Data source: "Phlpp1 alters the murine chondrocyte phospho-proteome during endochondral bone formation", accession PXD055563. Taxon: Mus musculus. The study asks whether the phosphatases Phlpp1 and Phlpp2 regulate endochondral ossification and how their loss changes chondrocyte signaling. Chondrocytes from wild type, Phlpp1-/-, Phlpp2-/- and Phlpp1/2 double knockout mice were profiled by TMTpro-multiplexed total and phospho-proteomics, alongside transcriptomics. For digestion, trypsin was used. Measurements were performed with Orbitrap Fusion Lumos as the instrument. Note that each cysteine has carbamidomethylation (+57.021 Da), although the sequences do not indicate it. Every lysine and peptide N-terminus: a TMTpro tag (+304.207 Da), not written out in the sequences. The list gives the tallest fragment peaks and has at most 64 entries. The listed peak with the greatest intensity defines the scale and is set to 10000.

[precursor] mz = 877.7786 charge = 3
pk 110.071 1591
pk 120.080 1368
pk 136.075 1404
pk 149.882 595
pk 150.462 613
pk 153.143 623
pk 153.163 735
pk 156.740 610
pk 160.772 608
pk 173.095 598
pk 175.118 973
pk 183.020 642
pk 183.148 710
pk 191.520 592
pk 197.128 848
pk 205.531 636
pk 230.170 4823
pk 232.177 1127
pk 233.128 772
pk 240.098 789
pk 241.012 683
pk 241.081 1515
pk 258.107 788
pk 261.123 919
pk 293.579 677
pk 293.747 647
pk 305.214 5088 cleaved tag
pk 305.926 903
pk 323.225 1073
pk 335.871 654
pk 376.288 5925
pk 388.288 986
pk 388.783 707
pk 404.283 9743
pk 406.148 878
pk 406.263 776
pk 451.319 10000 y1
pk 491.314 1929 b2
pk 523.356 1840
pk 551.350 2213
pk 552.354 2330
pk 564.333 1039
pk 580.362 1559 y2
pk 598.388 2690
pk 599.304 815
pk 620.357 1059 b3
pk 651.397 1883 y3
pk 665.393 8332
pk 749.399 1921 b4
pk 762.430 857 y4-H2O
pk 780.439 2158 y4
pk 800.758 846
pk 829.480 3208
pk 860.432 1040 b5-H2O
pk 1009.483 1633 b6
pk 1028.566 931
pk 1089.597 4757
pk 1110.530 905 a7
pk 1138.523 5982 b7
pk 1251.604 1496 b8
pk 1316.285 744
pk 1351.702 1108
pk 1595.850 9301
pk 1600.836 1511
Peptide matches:
1. SVEEEMELQEETLEAEK | confident
Molecular formula: C99[13C]14H185N21[15N]4O43S | Theoretical neutral mass: 2630.3130 Da | Error: +0.4 ppm | Intensity explained: 30% | From protein: Cationic amino acid transporter 3 (Slc7a3, P70423) | Location: 438-454 | Protein's organism: Mus musculus | Order not fixed by the main ion series: S1-V2, E5-M6, Q9-L13